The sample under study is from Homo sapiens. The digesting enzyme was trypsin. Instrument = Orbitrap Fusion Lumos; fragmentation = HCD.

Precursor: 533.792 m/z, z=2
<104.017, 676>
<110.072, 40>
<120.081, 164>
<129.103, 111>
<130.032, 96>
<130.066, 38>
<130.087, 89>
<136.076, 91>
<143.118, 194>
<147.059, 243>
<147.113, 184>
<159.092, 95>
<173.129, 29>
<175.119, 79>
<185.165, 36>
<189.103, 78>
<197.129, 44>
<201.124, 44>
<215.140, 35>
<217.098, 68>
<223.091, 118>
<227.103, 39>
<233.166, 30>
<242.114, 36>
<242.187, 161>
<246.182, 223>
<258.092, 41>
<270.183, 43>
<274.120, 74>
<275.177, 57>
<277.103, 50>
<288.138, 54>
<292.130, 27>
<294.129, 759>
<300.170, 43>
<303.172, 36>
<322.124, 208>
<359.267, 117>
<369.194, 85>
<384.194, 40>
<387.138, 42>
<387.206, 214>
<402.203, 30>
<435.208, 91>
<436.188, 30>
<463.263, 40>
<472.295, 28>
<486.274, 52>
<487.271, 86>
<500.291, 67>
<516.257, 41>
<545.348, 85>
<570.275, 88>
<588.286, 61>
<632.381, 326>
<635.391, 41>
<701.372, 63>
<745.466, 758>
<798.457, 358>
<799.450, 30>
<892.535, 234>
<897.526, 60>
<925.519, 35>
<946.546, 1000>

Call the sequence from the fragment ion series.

For the precursor at m/z 533.792 in charge state 2+, the neutral mass is 1065.569 Da.

y ladder, read from the C-terminal end, beginning with water plus a proton (19.018):
y1 147.113: +128.095 = K
y2 246.182: +99.069 = V
y3 359.267: +113.085 = L/I
y4 545.348: +186.081 = W
y5 632.381: +87.033 = S
y6 745.466: +113.085 = L/I
y7 892.535: +147.069 = F
Interval from the last y ion to the full peptide (MH+): 174.04 = a stretch that the mass alone does not identify

Stepping through the b ions from the N-terminus, beginning from a proton (1.007):
b? 322.124: +321.117 = a stretch that the mass alone does not identify
b? 435.208: +113.084 = L/I

Combined: [gap 174.04]FLSWLVK. These steps give only the mass of each gap. Any L could be I.

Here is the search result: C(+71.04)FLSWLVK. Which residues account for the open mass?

174.04: C(+71.04), 174.046 by calculation
The peptide's calculated mass is 1065.568 Da.

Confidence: 0.90
Ion assignments:
120.081,F immonium
129.103,y1-18
130.087,y1-17
147.059,a1
147.113,y1
159.092,W immonium
173.129,int. LS-28
201.124,int. LS
246.182,y2
274.120,int. SW
294.129,a2
300.170,int. WL
322.124,b2
359.267,y3
369.194,int. LSW-18
387.206,int. LSW
435.208,b3
486.274,int. SWLV
500.291,int. LSWL
545.348,y4
632.381,y5
745.466,y6
892.535,y7